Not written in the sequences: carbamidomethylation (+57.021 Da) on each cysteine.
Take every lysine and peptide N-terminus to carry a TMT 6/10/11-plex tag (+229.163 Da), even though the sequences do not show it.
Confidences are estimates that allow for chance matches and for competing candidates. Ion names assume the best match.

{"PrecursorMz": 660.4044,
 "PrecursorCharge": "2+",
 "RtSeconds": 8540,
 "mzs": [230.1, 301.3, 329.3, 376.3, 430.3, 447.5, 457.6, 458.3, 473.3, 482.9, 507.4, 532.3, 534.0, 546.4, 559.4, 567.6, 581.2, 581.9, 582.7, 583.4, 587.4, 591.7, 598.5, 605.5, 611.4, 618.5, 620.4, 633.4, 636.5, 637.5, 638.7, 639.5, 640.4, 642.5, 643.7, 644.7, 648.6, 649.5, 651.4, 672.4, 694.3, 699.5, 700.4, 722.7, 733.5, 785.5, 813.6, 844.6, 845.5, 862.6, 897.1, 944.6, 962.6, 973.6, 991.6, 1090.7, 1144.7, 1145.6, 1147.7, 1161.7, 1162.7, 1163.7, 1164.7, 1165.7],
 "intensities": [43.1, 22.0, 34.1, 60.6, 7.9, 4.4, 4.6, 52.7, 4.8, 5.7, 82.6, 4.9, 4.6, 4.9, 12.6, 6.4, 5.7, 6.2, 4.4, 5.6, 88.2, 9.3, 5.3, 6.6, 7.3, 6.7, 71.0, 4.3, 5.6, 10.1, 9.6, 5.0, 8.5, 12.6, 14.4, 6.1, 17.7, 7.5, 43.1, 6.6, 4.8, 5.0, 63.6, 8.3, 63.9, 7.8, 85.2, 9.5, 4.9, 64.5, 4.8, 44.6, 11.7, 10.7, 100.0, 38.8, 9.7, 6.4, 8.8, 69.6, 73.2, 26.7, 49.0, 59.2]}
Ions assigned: y1 (376.3), y2 (507.4), y3 (620.4), y4 (733.5), y5 (862.6), y6 (991.6), b1 (329.3), b2 (458.3), b3 (587.4), b4 (700.4), b5 (813.6), b6 (944.6), y5-H2O (844.6), y6-H2O (973.6), a1 (301.3), a2 (430.3), a3 (559.4), a4 (672.4), a5 (785.5), parent-H2O²⁺ (651.4)
Putative IDs:
1) VEELLMK - 99%
Modified residues: only the fixed ones; Chemical formula: C54[13C]8H108N10[15N]2O16S; Calculated mass: 1318.7936 Da; Share of listed intensity explained: 60%; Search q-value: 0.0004; Protein's organism: Homo sapiens; Residues whose order the peaks leave open: none

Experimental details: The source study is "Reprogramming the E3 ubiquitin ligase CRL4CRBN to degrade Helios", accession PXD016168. Sample: Homo sapiens. Experimental condition: run type: fraction series; strain: Jurkat; material: cells; health: T-cell acute lymphoblastic leukemia cell line; time: 4 hours; tmt channels: vehicle (DMSO) x3, ALV1 1 µM, ALV2 1 µM; fraction: 7. Protease used: trypsin. The mass spectrometer used was Orbitrap Fusion Lumos, with CID as the fragmentation method. Fragment masses are of low resolution, good to about 0.5 m/z.